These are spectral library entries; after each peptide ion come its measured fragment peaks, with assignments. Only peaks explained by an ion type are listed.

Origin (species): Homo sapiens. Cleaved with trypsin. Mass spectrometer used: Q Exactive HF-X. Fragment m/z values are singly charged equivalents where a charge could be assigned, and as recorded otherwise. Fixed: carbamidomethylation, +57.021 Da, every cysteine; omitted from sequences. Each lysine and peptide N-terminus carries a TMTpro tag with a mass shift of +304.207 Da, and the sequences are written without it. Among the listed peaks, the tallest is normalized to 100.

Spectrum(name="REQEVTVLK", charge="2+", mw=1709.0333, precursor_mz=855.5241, peak_mz=[305.214, 451.320, 461.316, 562.365, 564.405, 590.359, 663.472, 718.416, 764.522, 819.464, 830.434, 846.520, 847.462, 863.591, 918.535, 929.502, 946.527, 1019.584, 1030.551, 1047.576, 1118.650, 1129.620, 1146.645, 1231.734, 1242.705, 1259.729, 1710.045], I=[3.0, 9.4, 2.7, 1.2, 5.0, 2.1, 1.7, 1.2, 2.2, 2.3, 2.6, 1.2, 5.6, 2.0, 1.1, 2.4, 1.4, 1.0, 2.5, 2.9, 3.4, 2.5, 3.7, 5.1, 1.3, 5.9, 100.0], ion=["whole tag", "y1", "b1", "a2", "y2", "b2", "y3", "b3", "y4", "a4", "b4-NH3", "prec-H2O++", "b4", "y5", "a5", "b5-NH3", "b5", "a6", "b6-NH3", "b6", "a7", "b7-NH3", "b7", "y8-H2O", "b8-NH3", "b8", "prec"])
ID confidence: firm

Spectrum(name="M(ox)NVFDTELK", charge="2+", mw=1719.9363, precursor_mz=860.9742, peak_mz=[120.081, 305.214, 451.320, 452.251, 502.295, 564.406, 566.294, 601.365, 637.366, 665.363, 693.448, 748.431, 794.494, 812.436, 863.460, 909.523, 927.456, 964.510, 1056.592, 1093.551, 1155.661, 1206.636, 1269.703], I=[17.5, 67.4, 100.0, 12.3, 17.8, 20.8, 12.0, 27.3, 11.4, 10.0, 15.1, 13.4, 38.0, 7.3, 44.5, 18.9, 15.5, 6.9, 26.5, 31.7, 7.0, 17.4, 9.7], ion=["F immonium", "whole tag", "y1", "b1", "b2-CH4SO", "y2", "b2", "b3-CH4SO", "a3", "b3", "y3", "b4-CH4SO", "y4", "b4", "b5-CH4SO", "y5", "b5", "b6-CH4SO", "y6", "b7-CH4SO", "y7", "b8-CH4SO", "y8"])
ID confidence: firm

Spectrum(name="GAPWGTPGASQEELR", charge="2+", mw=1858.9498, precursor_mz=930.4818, peak_mz=[112.087, 158.092, 175.119, 271.175, 288.203, 305.214, 362.236, 405.278, 417.246, 433.273, 570.252, 688.411, 716.406, 761.379, 773.429, 832.415, 846.481, 856.464, 874.476, 889.433, 969.463, 986.490, 1087.537, 1099.588, 1144.560, 1330.642, 1409.680, 1427.692, 1498.727, 1555.748, 1572.762, 1859.955], I=[9.7, 1.3, 9.7, 1.3, 8.4, 5.1, 13.5, 10.7, 4.2, 29.3, 1.3, 3.5, 5.3, 2.5, 4.7, 1.5, 2.9, 1.6, 10.4, 1.4, 3.2, 23.1, 3.0, 1.2, 11.7, 3.4, 1.9, 31.9, 4.3, 3.3, 1.6, 100.0], ion=["R-NH3 immonium", "y1-NH3", "y1", "y2-NH3", "y2", "whole tag", "b1", "a2", "y3", "b2", "int(PGASQE)", "a4", "b4", "y6", "b5", "y7", "a6", "b6-H2O", "b6", "y8", "y9-NH3", "y9", "y10", "b9", "y11", "y12", "y13-H2O", "y13", "y14", "b13-NH3", "b13", "prec"])
ID confidence: firm

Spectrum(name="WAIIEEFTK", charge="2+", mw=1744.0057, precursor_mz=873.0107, peak_mz=[120.081, 159.092, 185.129, 199.181, 227.176, 243.134, 259.093, 298.212, 305.214, 356.218, 372.178, 427.254, 451.320, 463.299, 485.259, 491.295, 519.246, 534.335, 552.369, 562.332, 647.421, 675.416, 681.428, 699.437, 760.506, 788.500, 810.468, 828.480, 889.547, 917.543, 939.510, 957.522, 1018.590, 1046.586, 1052.596, 1070.608, 1165.661, 1183.692, 1193.656, 1236.717, 1254.728, 1276.691, 1294.700, 1745.015], I=[2.6, 1.7, 2.6, 1.4, 1.4, 3.6, 2.1, 1.5, 31.5, 1.4, 3.1, 1.3, 32.5, 39.6, 1.5, 72.7, 1.5, 7.4, 29.7, 100.0, 15.9, 81.8, 1.4, 32.2, 6.2, 37.8, 5.2, 21.4, 3.2, 29.5, 6.4, 27.8, 4.4, 34.7, 2.3, 25.6, 4.4, 13.6, 12.5, 1.7, 15.9, 1.8, 4.7, 30.8], ion=["F immonium", "W immonium", "int(AI)", "int(II-CO)", "int(II)", "int(IE)", "int(EE)", "int(AII)", "whole tag", "int(IIE)", "int(IEE)", "int(AIIE)", "y1", "a1", "int(IIEE)", "b1", "int(IEEF)", "a2", "y2", "b2", "a3", "b3", "y3-H2O", "y3", "a4", "b4", "y4-H2O", "y4", "a5", "b5", "y5-H2O", "y5", "a6", "b6", "y6-H2O", "y6", "a7", "y7", "b7", "y8-H2O", "y8", "b8-H2O", "b8", "prec"])
ID confidence: firm